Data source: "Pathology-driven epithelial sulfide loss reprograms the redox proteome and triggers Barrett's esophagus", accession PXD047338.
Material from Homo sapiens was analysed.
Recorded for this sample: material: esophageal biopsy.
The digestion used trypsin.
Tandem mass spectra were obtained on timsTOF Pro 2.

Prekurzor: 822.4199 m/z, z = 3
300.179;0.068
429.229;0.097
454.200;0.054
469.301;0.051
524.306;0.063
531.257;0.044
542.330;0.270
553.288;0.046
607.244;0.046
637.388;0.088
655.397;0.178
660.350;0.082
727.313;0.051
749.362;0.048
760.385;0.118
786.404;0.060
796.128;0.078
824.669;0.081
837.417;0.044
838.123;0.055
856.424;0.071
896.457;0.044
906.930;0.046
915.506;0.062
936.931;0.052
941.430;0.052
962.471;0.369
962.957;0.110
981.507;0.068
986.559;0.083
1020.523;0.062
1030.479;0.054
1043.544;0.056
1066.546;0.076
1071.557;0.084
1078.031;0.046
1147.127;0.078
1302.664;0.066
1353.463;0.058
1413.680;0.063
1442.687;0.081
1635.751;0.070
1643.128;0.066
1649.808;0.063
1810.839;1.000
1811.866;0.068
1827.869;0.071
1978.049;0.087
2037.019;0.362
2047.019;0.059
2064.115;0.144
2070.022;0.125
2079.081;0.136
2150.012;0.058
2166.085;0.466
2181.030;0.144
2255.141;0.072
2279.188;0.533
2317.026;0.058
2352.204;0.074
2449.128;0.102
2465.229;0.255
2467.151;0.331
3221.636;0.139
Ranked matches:
* SVLELIPELNEKEEAYNSLM(+15.99)K [0.90]
Modified residues: oxidation on M20
Formula: C108H177N25O38S
Calculated mass: 2464.2407 Da
Intensity explained: 45%
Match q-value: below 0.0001
Protein: Leucine-rich PPR motif-containing protein, mitochondrial (LRPPRC, P42704)
Position in protein: 1306-1326
Organism: Homo sapiens
Measured neutral mass: 2464.238 Da
Residues the ladder does not order: S1-V2, P7-K21
Peak labels: 1810.839 -> y15; 2279.188 -> y19; 2166.085 -> y18; 962.471 -> y16^2; 2037.019 -> y17; 655.397 -> b6; 760.385 -> y19^3; 429.229 -> b4; 637.388 -> b6-H2O; 2255.141 -> b20-CH4SO; 1649.808 -> y14-CH4SO; 524.306 -> b5-H2O; 469.301 -> int. LELI; 1078.031 -> b19-NH3^2